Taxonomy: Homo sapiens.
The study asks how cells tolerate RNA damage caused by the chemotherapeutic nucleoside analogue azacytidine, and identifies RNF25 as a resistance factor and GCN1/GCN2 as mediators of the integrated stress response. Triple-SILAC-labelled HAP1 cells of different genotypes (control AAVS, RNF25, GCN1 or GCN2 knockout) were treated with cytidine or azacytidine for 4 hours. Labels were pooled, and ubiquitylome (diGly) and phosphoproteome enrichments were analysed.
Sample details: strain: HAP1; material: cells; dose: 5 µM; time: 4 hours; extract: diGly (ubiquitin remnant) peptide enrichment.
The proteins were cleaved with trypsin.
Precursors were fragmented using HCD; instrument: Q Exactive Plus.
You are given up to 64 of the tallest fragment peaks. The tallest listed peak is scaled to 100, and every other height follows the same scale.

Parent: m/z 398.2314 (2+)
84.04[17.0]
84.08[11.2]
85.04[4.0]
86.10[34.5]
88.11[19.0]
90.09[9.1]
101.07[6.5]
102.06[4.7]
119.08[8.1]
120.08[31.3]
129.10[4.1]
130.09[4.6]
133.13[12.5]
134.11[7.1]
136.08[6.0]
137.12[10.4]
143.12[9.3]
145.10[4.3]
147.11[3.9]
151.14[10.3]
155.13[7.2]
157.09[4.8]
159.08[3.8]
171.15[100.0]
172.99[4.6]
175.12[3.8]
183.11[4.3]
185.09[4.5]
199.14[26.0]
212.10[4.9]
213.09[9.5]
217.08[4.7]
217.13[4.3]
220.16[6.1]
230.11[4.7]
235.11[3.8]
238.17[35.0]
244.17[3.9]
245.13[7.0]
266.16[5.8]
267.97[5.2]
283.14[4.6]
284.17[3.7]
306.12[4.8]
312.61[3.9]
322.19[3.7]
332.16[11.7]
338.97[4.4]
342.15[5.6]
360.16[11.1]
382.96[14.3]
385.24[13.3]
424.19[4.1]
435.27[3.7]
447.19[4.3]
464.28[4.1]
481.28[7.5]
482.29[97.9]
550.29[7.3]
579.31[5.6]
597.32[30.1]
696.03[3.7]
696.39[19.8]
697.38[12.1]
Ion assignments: 151.14 is y1 +K[Label:2H(4)], 238.17 is y2 +S, 385.24 is y3 +F, 482.29 is y4 +P, 597.32 is y5 +D, 696.39 is y6 +V, 199.14 is b2 +VV, 133.13 is y1-H2O, 134.11 is y1-NH3, 220.16 is y2-H2O, 464.28 is y4-H2O, 579.31 is y5-H2O, 171.15 is a2, 213.09 is internal DP, 217.13 is internal PF-CO, 235.11 is internal FS, 245.13 is internal PF, 332.16 is internal PFS, 360.16 is internal DPF, 447.19 is internal DPFS, 120.08 is immonium F
Best match: VVDPFSK[Label:2H(4)], very strong
Molecular formula: C37H54[2H]4N8O11 | Precursor mass error: +0.8 ppm | Matched intensity: 60% | Bond coverage: 6 of 6 | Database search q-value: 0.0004 | Organism: Homo sapiens | Residues whose order the peaks leave open: none